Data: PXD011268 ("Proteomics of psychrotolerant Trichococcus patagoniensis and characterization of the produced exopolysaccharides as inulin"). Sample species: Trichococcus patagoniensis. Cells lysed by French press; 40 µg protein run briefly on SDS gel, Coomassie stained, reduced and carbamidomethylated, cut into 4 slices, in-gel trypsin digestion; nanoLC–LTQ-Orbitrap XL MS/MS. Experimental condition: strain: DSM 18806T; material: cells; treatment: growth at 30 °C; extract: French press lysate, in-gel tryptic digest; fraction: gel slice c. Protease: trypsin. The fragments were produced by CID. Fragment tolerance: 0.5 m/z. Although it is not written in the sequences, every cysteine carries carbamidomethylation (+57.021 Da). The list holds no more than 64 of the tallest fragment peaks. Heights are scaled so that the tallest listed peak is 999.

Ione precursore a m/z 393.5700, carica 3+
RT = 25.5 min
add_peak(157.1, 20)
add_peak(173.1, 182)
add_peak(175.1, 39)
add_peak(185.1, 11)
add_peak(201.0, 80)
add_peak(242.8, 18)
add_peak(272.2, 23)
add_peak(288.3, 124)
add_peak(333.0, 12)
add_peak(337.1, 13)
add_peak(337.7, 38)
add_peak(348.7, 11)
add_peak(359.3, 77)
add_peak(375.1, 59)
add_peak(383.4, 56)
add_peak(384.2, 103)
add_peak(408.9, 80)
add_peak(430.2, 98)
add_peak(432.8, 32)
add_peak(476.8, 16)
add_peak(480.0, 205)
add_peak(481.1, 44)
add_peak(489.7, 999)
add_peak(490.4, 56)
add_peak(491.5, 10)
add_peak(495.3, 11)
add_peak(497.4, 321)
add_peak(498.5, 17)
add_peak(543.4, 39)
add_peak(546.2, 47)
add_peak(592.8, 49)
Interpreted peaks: 383.4 [y(7)++], 432.8 [y(8)++], 489.7 [y(9)++], 546.2 [y(10)++], 201.0 [b(2)], 173.1 [a(2)]
Best hit: SINVHASLLPK
Confidence: 90%
Formula: C53H91N15O15
Calculated mass: 1177.6819 Da
Precursor mass error: +5.3 ppm
Share of listed intensity explained: 48%
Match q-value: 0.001